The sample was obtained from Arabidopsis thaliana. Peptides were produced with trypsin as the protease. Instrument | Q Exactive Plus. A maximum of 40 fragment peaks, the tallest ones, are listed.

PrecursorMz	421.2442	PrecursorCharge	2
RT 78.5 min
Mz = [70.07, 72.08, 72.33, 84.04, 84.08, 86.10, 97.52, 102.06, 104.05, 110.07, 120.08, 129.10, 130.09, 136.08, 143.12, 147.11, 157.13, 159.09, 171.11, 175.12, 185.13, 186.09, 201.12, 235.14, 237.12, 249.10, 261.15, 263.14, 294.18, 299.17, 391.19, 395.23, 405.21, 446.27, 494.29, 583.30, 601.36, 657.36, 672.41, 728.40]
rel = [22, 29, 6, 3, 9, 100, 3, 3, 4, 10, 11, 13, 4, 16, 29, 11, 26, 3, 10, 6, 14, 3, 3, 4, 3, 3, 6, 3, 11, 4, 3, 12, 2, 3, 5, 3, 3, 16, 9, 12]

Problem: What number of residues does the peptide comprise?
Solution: Number of residues: 7.

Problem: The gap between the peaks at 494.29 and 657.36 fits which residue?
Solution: Gap: 163.07 | Match: tyrosine (Y) | Residue mass: 163.06

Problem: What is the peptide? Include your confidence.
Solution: LAYVTFK
Chance of being right: 0.99

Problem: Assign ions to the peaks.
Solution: 86.10 = Imm-L/I, 72.08 = Imm-V, 157.13 = a2, 657.36 = y5, 136.08 = Imm-Y, 185.13 = b2, 129.10 = y1-H2O, 395.23 = y3, 728.40 = y6, 120.08 = Imm-F, 294.18 = y2, 147.11 = y1, 84.08 = Imm-K-NH3, 494.29 = y4, 130.09 = y1-NH3, 235.14 = int. YV-CO, 263.14 = int. YV, 201.12 = int. VT

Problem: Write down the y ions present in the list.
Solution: y1, y2, y3, y4, y5 and y6.

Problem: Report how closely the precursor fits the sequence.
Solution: From the calculated m/z, 421.2445, an error of -0.8 ppm follows.

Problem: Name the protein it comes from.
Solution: Uncharacterized protein AT4g17720 (dl4895c, O23612), residues 52 to 58; number of other genes with the same peptide: 8.